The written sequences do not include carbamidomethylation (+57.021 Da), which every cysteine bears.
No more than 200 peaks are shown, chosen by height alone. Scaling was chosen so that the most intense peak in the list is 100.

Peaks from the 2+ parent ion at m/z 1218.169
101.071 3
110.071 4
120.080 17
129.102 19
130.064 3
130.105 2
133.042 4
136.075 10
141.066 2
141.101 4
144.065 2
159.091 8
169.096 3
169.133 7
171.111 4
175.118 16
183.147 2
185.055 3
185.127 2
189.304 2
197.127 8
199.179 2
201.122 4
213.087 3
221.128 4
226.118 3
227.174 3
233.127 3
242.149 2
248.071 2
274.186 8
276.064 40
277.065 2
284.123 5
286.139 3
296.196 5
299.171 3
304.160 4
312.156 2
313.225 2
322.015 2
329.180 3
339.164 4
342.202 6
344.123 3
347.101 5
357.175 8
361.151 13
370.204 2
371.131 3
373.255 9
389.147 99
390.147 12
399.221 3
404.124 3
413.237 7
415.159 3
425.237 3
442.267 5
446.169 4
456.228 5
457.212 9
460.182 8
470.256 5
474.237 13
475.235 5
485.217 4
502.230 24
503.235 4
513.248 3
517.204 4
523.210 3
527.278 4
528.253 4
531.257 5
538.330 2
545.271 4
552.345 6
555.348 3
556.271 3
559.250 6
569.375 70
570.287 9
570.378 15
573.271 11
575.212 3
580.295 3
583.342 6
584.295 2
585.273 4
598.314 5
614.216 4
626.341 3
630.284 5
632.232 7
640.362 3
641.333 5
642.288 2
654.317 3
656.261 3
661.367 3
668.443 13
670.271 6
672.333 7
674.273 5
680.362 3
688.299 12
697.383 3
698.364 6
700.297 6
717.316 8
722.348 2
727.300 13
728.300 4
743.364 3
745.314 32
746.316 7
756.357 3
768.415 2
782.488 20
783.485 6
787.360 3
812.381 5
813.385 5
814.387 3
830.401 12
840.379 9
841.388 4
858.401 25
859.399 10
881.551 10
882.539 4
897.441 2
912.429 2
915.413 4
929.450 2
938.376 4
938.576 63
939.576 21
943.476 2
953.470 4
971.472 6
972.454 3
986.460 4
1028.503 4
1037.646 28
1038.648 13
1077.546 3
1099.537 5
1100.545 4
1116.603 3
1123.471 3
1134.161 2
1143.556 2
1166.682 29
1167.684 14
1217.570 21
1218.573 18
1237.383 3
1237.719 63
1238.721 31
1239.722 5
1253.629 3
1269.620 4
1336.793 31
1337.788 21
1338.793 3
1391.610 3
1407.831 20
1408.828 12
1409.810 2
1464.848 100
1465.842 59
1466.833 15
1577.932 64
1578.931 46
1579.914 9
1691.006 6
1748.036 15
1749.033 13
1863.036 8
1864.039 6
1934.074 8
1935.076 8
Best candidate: CDLIADGIIGAVAEVGVNVPVVVR
Probability: 99%
Other candidates: none
PTMs: only the fixed ones | Molecular formula: C107H183N29O33S | Intensity explained: 74% | Backbone bonds with an ion: 21 of 23 | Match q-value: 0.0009
Peak annotations:
mz,ion
1464.848,y15
389.147,b3
569.375,y5
1577.932,y16
1237.719,y12
938.576,y9
1465.842,y15 iso1
1578.931,y16 iso1
276.064,b2
745.314,b7
1238.721,y12 iso1
1336.793,y13
1166.682,y11
1037.646,y10
858.401,b8
502.230,b4
1337.788,y13 iso1
939.576,y9 iso1
782.488,y7
1407.831,y14
175.118,y1
570.378,y5 iso1
1748.036,y18
1466.833,y15 iso2
1167.684,y11 iso1
1038.648,y10 iso1
668.443,y6
361.151,a3
1749.033,y18 iso1
727.300,b7-H2O
474.237,a4
830.401,a8
688.299,b6
390.147,b3 iso1
1408.828,y14 iso1
573.271,b5
881.551,y8
859.399,b8 iso1
840.379,b8-H2O
373.255,y3
717.316,a7
274.186,y2
1934.074,y20
357.175,internal-IADG
1935.076,y20 iso1
197.127,internal-VP
169.133,internal-VP-CO
746.316,b7 iso1
413.237,internal-DLIA
971.472,b9
783.485,y7 iso1
552.345,y5-NH3
1691.006,y17
342.202,internal-DLI
1239.722,y12 iso2
1099.537,b11
475.235,a4 iso1
296.196,internal-VPV
1028.503,b10
133.042,a1
171.111,internal-GI
841.388,b8-H2O iso1
728.300,b7-H2O iso1
1100.545,b11 iso1
503.235,b4 iso1
953.470,b9-H2O
545.271,a5
1338.793,y13 iso2
299.171,internal-GAVA
286.139,internal-DGI
399.221,internal-DGII
227.174,internal-LI
371.131,b3-H2O
242.149,internal-IGA
277.065,b2 iso1
248.071,a2
199.179,internal-LI-CO
370.204,internal-VGVN
185.127,internal-IA

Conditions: Digestion protease: trypsin. The peptides were measured on Q Exactive HF-X.